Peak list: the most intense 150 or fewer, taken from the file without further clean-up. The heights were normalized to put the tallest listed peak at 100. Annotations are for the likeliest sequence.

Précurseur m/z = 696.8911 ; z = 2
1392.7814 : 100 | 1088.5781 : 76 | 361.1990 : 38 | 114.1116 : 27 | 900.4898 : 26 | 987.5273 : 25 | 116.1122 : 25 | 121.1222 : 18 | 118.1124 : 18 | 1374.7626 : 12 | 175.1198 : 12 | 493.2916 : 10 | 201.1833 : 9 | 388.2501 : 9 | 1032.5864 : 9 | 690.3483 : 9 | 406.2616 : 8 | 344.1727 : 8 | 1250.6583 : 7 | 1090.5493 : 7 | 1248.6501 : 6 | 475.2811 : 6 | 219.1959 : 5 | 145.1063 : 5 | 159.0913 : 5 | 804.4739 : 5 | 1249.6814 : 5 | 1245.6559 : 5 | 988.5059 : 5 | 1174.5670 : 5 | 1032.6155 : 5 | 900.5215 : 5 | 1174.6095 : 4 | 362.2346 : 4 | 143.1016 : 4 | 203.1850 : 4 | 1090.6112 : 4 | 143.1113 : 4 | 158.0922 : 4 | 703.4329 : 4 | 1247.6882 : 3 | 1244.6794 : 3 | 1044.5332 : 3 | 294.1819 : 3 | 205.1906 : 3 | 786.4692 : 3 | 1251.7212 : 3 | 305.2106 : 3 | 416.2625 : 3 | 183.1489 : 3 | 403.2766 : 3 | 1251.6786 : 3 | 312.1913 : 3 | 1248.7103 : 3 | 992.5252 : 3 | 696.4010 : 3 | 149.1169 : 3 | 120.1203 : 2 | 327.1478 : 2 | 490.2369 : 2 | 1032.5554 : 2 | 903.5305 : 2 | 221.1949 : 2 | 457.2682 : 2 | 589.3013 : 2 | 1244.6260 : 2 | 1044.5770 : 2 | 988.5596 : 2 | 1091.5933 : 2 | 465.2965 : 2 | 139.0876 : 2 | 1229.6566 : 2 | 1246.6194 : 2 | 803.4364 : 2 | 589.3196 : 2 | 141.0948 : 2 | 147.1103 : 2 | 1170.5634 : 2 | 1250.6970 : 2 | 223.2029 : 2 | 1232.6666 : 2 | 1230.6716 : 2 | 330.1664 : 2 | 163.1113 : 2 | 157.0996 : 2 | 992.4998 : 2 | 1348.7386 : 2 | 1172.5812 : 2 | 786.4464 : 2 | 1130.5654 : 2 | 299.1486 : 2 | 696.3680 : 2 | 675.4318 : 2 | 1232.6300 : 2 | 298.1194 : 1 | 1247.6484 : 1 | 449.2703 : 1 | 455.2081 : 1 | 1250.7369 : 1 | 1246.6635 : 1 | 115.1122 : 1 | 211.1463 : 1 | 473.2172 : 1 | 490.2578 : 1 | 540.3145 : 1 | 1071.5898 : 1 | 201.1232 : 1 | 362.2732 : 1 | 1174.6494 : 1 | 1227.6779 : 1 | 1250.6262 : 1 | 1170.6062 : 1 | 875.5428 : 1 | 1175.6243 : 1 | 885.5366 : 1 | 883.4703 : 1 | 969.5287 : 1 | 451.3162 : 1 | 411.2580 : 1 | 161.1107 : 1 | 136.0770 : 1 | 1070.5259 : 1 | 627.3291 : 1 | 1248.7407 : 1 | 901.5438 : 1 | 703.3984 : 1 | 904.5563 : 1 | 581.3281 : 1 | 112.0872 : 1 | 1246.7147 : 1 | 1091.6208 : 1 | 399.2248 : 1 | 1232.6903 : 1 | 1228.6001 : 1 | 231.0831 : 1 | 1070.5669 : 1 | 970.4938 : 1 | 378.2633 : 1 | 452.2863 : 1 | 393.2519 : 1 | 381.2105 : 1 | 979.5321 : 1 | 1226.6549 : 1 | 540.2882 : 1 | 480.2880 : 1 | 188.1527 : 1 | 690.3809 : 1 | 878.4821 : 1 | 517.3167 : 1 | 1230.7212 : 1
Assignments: y1 at 175.1198, y2 at 361.1990, y3 at 490.2369, y4 at 589.3013, y5 at 690.3483, y6 at 803.4364, y7 at 900.4898, y8 at 987.5273, b1 at 406.2616, b2 at 493.2916, b4 at 703.4329, b5 at 804.4739, b6 at 903.5305, b7 at 1032.5864, y1-NH3 at 158.0922, y2-NH3 at 344.1727, y3-NH3 at 473.2172, y7-NH3 at 883.4703, y8-H2O at 969.5287, y8-NH3 at 970.4938, b2-H2O at 475.2811, b5-H2O at 786.4692, b6-H2O at 885.5366, a1 at 378.2633, a2 at 465.2965, a4 at 675.4318, a6 at 875.5428, precursor at 1392.7814, int. PIT-H2O at 294.1819, int. PIT at 312.1913, int. TVE at 330.1664, int. SPIT at 399.2248, int. PITV at 411.2580, immonium R-NH3 at 112.0872, immonium W at 159.0913, whole tag at 305.2106, reporter at 114.1116, reporter at 115.1122, reporter at 116.1122, reporter at 118.1124, reporter at 120.1203, reporter at 121.1222
ID: (itraq8)-TSPITVEWR [65%]; (itraq8)-TSPLTVEWR [35%]
Observed mass: 1391.768 Da

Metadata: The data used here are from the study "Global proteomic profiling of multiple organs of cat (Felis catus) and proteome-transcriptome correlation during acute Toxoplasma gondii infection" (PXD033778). The analysed material came from Felis catus. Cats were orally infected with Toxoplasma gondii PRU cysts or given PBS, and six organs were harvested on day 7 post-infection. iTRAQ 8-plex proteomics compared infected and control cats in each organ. The sample: time: 7 days post-infection. Proteins were proteolysed with trypsin. Data acquired on TripleTOF 5600.